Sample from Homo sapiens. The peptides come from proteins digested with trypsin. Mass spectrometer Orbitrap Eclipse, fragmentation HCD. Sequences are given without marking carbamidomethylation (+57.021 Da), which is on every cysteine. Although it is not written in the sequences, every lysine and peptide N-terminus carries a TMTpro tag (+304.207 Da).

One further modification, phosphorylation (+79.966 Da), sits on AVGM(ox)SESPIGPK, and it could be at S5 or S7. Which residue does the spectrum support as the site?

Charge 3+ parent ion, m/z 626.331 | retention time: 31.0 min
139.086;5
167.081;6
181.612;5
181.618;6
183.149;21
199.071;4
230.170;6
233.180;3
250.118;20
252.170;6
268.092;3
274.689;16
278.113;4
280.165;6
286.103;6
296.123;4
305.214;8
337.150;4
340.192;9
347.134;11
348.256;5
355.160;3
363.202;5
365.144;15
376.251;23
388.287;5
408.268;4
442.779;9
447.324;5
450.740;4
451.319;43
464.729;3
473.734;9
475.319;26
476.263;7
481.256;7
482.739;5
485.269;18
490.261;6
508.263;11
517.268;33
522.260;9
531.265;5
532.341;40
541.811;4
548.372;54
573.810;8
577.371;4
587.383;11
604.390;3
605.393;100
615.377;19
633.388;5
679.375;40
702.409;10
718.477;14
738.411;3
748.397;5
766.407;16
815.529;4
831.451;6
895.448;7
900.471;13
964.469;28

The fragment evidence, b_5 at 766.407 and b_6 at 895.448, agrees with S7 but not with S5. Site assignment: S7 (AVGM(ox)SES(ph)PIGPK).

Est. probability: 0.99
Interpreted peaks: 274.689 y_2++ | 305.214 cleaved tag | 348.256 a_1 | 376.251 b_1 | 408.268 y_5++ | 442.779 y_6-H3PO4++ | 447.324 a_2 | 451.319 y_1 | 475.319 b_2 | 532.341 b_3 | 548.372 y_2 | 587.383 y_3-H2O | 605.393 y_3 | 615.377 b_4-CH4SO | 679.375 b_4 | 702.409 b_5-CH4SO | 718.477 y_4 | 738.411 a_5 | 748.397 b_5-H2O | 766.407 b_5 | 815.529 y_5 | 831.451 b_6-CH4SO | 895.448 b_6 | 964.469 b_7-H3PO4